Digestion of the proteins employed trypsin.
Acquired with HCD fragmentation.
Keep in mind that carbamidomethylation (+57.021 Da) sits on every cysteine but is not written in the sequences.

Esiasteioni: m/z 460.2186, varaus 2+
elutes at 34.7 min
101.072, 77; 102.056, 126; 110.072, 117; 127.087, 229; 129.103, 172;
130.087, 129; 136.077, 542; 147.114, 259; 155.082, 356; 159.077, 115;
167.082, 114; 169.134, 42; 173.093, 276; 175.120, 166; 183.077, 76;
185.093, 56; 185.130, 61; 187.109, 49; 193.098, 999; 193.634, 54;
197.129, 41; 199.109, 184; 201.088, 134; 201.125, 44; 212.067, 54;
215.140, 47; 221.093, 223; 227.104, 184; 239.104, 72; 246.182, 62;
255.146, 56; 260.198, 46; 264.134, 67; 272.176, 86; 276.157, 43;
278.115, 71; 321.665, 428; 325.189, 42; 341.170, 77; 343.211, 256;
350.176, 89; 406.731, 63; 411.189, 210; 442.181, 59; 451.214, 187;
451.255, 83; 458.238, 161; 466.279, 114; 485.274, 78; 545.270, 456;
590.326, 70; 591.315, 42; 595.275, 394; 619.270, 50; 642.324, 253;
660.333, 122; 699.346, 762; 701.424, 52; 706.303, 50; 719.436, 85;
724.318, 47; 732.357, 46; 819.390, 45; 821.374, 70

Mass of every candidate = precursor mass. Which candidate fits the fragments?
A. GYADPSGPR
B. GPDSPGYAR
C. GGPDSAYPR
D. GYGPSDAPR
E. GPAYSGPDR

Chosen: D (GYGPSDAPR).

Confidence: near certain
Assignments:
  175.120 y1
  272.176 y2
  343.211 y3
  458.238 y4
  545.270 y5
  642.324 y6
  321.665 y6^2
  699.346 y7
  350.176 y7^2
  221.093 b2
  278.115 b3
  255.146 y2-17
  264.134 y5-18^2
  341.170 y7-18^2
  193.098 a2
  451.214 p-18^2
  127.087 internal GP-28
  155.082 internal GP
  167.082 internal PS-18
  185.093 internal PS
  136.077 immonium Y